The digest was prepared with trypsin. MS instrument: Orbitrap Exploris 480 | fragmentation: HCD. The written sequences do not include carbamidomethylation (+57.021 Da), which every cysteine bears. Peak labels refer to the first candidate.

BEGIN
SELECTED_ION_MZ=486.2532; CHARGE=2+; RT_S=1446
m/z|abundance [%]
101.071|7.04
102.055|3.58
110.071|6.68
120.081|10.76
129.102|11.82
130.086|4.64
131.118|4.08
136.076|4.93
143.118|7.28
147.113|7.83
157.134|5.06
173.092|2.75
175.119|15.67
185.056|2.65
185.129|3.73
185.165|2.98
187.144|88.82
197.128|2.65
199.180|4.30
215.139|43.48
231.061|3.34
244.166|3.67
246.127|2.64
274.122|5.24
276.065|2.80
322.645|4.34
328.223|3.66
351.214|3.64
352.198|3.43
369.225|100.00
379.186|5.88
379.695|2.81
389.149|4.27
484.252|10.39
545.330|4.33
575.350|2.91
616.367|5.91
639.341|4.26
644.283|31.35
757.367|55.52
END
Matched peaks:
175.119 → y1
187.144 → a2
197.128 → b2-H2O
215.139 → b2
246.127 → LC-CO internal
274.122 → LC internal
276.065 → CD internal
322.645 → y5++
328.223 → b3
351.214 → y3-H2O
352.198 → y3-NH3
369.225 → y3
379.186 → y6++
389.149 → LCD internal
484.252 → y4
644.283 → y5
757.367 → y6
Peptide: TLLCDPPR (confidence 99%)
Molecular formula: C41H70N12O13S
Calculated monoisotopic mass: 970.4906 Da
Explained intensity: 77%
Backbone bonds with an ion: 5 of 7
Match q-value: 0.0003
Measured neutral mass: 970.492 Da
Stretches of unproven order: T1-L2